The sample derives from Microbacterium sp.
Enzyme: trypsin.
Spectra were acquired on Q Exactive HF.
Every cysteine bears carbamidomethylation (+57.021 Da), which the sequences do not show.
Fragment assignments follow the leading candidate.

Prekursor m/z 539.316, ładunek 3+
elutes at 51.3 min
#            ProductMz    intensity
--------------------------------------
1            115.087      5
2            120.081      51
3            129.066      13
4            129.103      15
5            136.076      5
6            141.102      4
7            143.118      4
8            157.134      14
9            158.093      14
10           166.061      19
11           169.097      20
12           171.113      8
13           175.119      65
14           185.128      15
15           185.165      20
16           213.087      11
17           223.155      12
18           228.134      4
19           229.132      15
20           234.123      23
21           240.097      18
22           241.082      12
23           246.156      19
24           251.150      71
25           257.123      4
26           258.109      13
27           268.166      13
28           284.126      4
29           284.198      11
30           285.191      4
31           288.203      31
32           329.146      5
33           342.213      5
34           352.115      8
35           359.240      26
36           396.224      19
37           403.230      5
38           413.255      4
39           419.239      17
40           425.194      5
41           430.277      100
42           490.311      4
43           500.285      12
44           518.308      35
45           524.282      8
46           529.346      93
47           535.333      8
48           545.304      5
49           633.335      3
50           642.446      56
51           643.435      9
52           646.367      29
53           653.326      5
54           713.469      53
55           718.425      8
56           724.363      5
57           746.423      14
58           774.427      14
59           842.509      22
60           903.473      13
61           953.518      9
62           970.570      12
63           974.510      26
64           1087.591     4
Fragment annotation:
141.102 → internal-PA-CO
143.118 → internal-AV-CO
157.134 → internal-AL-CO
158.093 → y1-NH3
169.097 → internal-PA
171.113 → internal-AV
175.119 → y1
185.128 → internal-AL
223.155 → a2
228.134 → internal-VQ
229.132 → y2-NH3
240.097 → internal-QE-H2O
246.156 → y2
251.150 → b2
257.123 → internal-QQ
258.109 → internal-QE
268.166 → internal-PAV
284.198 → internal-ALV
329.146 → internal-QEA
342.213 → y3-NH3
359.240 → y3
396.224 → internal-PAVQ
413.255 → y4-NH3
419.239 → b4
430.277 → y4
490.311 → a5
518.308 → b5
524.282 → internal-PAVQQ
529.346 → y5
646.367 → b6
653.326 → internal-PAVQQE
713.469 → y7
774.427 → b7
842.509 → y8
903.473 → b8
970.570 → y9
974.510 → b9
1087.591 → b10
Assignment: LHPAVQQEALVALAR
ID confidence: 99%
Molecular formula: C72H122N22O20
Theoretical neutral mass: 1614.9206 Da
Explained intensity: 70%
Backbone bonds with an ion: 12 of 14
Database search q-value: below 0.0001
Precursor neutral mass: 1614.926 Da